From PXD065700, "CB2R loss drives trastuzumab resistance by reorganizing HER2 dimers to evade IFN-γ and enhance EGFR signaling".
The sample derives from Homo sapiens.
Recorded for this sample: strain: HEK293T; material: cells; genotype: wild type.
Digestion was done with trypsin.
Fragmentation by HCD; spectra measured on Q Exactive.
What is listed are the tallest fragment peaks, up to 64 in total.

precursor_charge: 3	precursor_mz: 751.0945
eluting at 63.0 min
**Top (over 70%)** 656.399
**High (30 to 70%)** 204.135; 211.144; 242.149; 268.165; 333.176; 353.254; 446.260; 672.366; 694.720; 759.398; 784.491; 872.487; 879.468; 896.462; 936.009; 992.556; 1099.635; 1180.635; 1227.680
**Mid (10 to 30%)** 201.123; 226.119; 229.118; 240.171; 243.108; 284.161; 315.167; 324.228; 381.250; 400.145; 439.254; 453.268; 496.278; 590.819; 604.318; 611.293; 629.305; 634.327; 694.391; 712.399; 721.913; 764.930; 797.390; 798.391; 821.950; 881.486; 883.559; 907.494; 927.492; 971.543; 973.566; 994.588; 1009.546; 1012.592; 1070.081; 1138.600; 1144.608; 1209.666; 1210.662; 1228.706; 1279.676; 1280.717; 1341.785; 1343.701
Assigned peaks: 201.12: int LD-CO, 204.14: y1, 211.14: int PI, 229.12: int LD, 240.17: a3, 242.15: int LQ, 268.17: b3, 315.17: y2-H2O, 324.23: int PIL, 333.18: y2, 353.25: a4, 381.25: b4, 439.25: int PILD, 446.26: y3, 453.27: int PILE, 656.40: y5, 694.39: y18³⁺, 694.72: y18³⁺ M+1, 764.93: y13²⁺, 784.49: y6, 821.95: y14²⁺, 879.47: y15²⁺, 883.56: y7, 927.49: y16-NH3²⁺, 936.01: y16²⁺, 992.56: y17²⁺, 994.59: y8-H2O, 1012.59: y8, 1099.64: y9, 1210.66: y10-NH3, 1227.68: y10
Top candidate: IGPILDNSTLQSEVKPILEK[Carbamidomethyl]
Chance of being right: 55%
Other contenders: IGPILDNSTLQSEVKPILE[Carbamidomethyl]K, probability 20%
Too few site-determining ions to place the modification firmly.